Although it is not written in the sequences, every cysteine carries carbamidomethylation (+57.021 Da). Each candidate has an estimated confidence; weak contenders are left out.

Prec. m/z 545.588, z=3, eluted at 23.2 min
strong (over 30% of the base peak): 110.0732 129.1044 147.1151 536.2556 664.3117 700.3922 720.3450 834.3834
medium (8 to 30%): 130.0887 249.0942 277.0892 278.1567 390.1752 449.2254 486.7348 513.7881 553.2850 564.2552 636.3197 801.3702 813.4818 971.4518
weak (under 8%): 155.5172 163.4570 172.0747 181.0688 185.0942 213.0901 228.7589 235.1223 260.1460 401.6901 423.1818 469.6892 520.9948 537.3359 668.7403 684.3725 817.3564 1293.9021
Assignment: RSYEQHNGVDGNMK - confident, 99%
Modified residues: none
Intensity explained: 73%
Protein's organism: Homo sapiens
Measured neutral mass: 1633.742 Da
Residues whose order the peaks leave open: R1-E4, G8-V9, G11-N12
Peak identities:
imm. H 110.0732
y1-H2O+ 129.1044
y1-NH3+ 130.0887
y1+ 147.1151
int. NG 172.0747
y2-H2O+ 260.1460
y2+ 278.1567
y4+ 449.2254
b4+ 536.2556
y5+ 564.2552
a5+ 636.3197
b5+ 664.3117
y7+ 720.3450
b6+ 801.3702
y8-NH3+ 817.3564
y8+ 834.3834
y9+ 971.4518

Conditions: The sample under study is from Homo sapiens. Proteolytic enzyme: trypsin. Fragmentation used: HCD.